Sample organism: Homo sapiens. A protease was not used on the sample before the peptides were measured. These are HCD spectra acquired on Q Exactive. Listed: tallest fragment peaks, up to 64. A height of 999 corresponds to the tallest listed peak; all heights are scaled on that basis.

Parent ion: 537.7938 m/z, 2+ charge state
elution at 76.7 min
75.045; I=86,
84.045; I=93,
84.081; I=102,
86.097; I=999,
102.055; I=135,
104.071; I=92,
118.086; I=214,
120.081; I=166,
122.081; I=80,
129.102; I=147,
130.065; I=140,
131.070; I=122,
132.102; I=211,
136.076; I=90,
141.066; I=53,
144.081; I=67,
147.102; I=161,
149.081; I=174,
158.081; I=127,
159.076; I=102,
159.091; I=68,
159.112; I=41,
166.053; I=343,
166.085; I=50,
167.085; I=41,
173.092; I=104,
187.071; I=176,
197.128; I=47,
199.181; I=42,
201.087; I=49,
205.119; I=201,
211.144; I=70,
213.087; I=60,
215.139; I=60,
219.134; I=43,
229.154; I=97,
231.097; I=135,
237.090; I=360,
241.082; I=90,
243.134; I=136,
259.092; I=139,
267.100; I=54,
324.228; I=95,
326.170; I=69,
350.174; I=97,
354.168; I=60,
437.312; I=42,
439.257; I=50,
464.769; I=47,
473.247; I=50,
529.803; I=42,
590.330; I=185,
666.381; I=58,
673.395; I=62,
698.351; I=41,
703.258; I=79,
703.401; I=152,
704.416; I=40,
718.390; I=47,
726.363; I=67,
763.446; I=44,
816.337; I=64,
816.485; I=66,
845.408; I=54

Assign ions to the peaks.
y1 118.086, y2 205.119, y5 590.330, b2 259.092, b2-H2O 241.082, b3-H2O 354.168, b6-H2O 666.381, a1 102.055, a2 231.097, internal KAWS 473.247, imm. E-H2O 84.045, imm. K-NH3 84.081, imm. L/I 86.097, imm. W 159.091

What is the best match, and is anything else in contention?
EEIIKAWSV
Assignment confidence: 99%

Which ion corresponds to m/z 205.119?
The peak at m/z 205.119 is assigned to y2, which represents the last 2 residues (SV), charge 1+.

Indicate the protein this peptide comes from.
Kynurenine--oxoglutarate transaminase 3 (KYAT3, Q6YP21), residues 443 to 451.

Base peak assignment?
The ion imm. L/I accounts for m/z 86.097: the immonium ion of leucine or isoleucine.